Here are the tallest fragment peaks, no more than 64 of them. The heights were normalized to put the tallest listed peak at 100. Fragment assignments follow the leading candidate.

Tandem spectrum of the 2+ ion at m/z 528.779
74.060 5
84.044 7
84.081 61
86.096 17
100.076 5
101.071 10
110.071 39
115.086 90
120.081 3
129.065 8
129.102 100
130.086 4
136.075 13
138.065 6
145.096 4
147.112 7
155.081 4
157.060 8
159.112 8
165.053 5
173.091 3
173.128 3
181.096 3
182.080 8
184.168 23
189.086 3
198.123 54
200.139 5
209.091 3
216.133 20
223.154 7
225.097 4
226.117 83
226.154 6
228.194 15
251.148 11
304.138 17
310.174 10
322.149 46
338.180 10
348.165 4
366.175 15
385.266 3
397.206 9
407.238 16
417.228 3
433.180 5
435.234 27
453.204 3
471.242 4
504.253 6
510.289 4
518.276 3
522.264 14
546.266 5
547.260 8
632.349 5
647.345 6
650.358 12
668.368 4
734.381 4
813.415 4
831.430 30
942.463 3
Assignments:
* 226.117 = b2
* 84.081 = imm(K-17)
* 198.123 = a2
* 322.149 = internal PSH
* 110.071 = imm(H)
* 831.430 = y7
* 435.234 = internal PSHI
* 304.138 = internal PSH-18
* 86.096 = imm(L/I)
* 522.264 = internal PSHIS
* 136.075 = imm(Y)
* 650.358 = internal PSHISK
* 101.071 = imm(Q)
* 310.174 = y2
* 338.180 = internal SHI
* 397.206 = y3
* 182.080 = y1
* 547.260 = b5
* 84.044 = imm(Q-17)
* 647.345 = y5
* 734.381 = y6
* 471.242 = y8-18^2
* 510.289 = y4
* 813.415 = y7-18
* 942.463 = y8-17
* 209.091 = b2-17
Proposed peptide: PQPSHISKY 0.99
PTMs: none; Formula: C48H73N13O14; Theoretical neutral mass: 1055.5400 Da; Protein match: Fibronectin (FN1, P02751); Measured neutral mass: 1055.543 Da; Order not shown by the fragments: P1-Q2

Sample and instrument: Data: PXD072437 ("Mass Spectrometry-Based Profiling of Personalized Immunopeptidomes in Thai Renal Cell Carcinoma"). Source species: Homo sapiens. Recorded for this sample: material: kidney tumour tissue; clinical group: renal cell carcinoma; extract: HLA class I immunopeptides (W6/32 immunoprecipitation); fraction: 10. Protease digestion: not performed. Instrument used: Q Exactive HF.